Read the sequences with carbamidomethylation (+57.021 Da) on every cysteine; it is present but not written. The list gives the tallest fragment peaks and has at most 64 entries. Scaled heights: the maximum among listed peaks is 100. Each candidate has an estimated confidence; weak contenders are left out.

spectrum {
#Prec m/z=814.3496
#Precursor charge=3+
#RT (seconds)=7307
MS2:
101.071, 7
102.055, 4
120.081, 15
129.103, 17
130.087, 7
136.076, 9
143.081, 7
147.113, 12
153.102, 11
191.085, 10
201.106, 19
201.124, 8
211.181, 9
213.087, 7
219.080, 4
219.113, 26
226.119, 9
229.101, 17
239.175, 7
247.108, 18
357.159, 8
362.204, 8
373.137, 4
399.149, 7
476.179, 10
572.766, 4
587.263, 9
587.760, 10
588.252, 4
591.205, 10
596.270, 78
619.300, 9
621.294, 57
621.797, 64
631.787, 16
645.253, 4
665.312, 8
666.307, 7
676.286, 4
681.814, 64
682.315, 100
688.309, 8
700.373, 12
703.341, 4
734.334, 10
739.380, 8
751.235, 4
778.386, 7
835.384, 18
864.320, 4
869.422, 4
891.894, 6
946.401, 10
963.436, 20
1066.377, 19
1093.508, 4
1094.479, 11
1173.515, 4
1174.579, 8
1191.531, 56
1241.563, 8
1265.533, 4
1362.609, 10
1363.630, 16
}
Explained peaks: 101.071 -> Q immonium | 102.055 -> E immonium | 129.103 -> y1-H2O | 130.087 -> y1-NH3 | 147.113 -> y1 | 191.085 -> a2 | 219.080 -> b2 | 357.159 -> int(PMQ) | 362.204 -> y3 | 373.137 -> int(QED) | 476.179 -> b4 | 587.263 -> y10-H2O(2+) | 587.760 -> y10-NH3(2+) | 591.205 -> b5 | 596.270 -> y10(2+) | 619.300 -> y5 | 631.787 -> y11(2+) | 734.334 -> y6 | 751.235 -> b6 | 835.384 -> y7 | 864.320 -> b7 | 946.401 -> y8-NH3 | 963.436 -> y8 | 1066.377 -> b9 | 1094.479 -> y9 | 1173.515 -> y10-H2O | 1191.531 -> y10
Possible identities:
* SMQEDCISDIAPMQTDEQTNK 0.99
Modifications: only the fixed ones
Bond coverage: 15 of 20
Protein's organism: Homo sapiens
Precursor neutral mass: 2440.027 Da

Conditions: Organism(s): Homo sapiens. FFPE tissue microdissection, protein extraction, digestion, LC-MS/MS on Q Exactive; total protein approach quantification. Experimental condition: material: colorectal tissue, microdissected cells (FFPE); clinical group: adenoma. Peptide fragmentation: HCD.